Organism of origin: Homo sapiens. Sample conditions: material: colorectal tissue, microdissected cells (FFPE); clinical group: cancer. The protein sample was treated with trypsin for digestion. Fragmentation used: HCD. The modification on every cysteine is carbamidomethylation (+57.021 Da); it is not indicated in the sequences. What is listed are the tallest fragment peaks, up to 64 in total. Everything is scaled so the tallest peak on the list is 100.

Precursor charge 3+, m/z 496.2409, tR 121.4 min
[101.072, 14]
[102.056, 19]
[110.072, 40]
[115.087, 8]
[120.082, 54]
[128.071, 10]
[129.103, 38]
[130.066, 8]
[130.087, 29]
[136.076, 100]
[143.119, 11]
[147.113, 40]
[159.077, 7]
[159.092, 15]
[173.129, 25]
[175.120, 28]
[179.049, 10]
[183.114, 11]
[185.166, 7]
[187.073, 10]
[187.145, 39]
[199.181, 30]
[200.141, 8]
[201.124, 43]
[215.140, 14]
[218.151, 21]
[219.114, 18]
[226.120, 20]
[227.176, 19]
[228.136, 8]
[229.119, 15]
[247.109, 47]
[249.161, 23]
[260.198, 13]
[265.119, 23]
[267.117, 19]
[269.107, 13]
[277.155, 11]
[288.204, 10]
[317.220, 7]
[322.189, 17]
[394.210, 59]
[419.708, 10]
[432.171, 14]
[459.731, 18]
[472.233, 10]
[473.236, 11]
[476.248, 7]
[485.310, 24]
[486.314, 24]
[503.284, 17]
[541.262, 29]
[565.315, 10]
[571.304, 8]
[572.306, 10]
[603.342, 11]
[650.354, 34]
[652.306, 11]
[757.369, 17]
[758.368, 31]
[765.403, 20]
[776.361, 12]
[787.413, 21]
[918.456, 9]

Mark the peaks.
102.056 a1, 110.072 imm. H, 120.082 imm. F, 129.103 y1-H2O, 130.087 y1-NH3, 136.076 imm. Y, 147.113 y1, 159.077 int(GE-CO), 187.073 int(GE), 200.141 y2-H2O, 201.124 y2-NH3, 218.151 y2, 229.119 int(EV), 249.161 int(YI-CO), 265.119 a2, 269.107 int(MH), 277.155 int(YI), 317.220 y3, 394.210 y7++, 432.171 int(YMH), 459.731 y8++, 503.284 y5, 541.262 y9++, 650.354 y6, 787.413 y7, 918.456 y8

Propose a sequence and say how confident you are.
EYIYMHFGEVAK [0.99]

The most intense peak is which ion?
m/z 136.076 is labelled imm. Y, which refers to the immonium ion of tyrosine.

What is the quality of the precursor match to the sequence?
The theoretical value, m/z 496.2394, yields a relative error of +3.1 ppm.

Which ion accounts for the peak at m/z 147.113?
Ion y1 is the peak at m/z 147.113: the last residue (K), charge 1+.